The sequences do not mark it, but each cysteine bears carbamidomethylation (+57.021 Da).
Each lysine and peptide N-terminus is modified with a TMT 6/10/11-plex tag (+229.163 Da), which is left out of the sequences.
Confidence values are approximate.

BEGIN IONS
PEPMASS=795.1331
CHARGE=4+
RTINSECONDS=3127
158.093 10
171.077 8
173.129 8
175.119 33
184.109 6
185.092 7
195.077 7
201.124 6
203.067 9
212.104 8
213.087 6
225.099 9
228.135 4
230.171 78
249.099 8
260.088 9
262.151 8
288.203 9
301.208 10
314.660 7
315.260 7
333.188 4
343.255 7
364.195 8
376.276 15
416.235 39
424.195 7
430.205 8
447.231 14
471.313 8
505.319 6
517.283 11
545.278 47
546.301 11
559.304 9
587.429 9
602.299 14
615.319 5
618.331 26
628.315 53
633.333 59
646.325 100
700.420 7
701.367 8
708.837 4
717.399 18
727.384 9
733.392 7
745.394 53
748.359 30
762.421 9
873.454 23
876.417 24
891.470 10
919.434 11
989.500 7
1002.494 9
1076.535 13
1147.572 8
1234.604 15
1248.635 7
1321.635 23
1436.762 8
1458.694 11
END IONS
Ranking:
  ADETVQTSDGSISAQHSSASLQDSVNASR, 99%
Formula: C124[13C]4H210N39[15N]O54
Backbone bonds with an ion: 20 of 28
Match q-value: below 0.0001
Protein match: Cordon-bleu protein-like 1 (Cobll1, Q3UMF0)
Location: 711-739
What each peak is: y1-NH3 at 158.093, internal TV-CO at 173.129, y1 at 175.119, internal TV at 201.124, internal SD at 203.067, internal HS at 225.099, internal VQ at 228.135, intact tag at 230.171, internal SDG at 260.088, y2 at 262.151, b1 at 301.208, y3 at 333.188, b2 at 416.235, internal SAQH at 424.195, y4-NH3 at 430.205, y4 at 447.231, a3 at 517.283, b3 at 545.278, y5 at 546.301, y6-H2O at 615.319, a4 at 618.331, b4-H2O at 628.315, y6 at 633.333, b4 at 646.325, a5 at 717.399, b5-H2O at 727.384, b5 at 745.394, y7 at 748.359, b6 at 873.454, y8 at 876.417, y9 at 989.500, y10 at 1076.535, y11 at 1147.572, y12 at 1234.604, y13 at 1321.635, y14 at 1458.694

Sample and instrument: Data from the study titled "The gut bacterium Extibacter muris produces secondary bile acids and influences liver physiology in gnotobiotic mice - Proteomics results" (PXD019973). The sample is from Mus musculus. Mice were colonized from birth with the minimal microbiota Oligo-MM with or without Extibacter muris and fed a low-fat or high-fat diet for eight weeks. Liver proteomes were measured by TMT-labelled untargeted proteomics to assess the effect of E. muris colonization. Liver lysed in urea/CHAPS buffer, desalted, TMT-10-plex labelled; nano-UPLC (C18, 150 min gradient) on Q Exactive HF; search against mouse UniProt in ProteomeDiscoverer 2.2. Conditions of this sample: material: liver. Digestion was done with trypsin. Instrument: Q Exactive HF.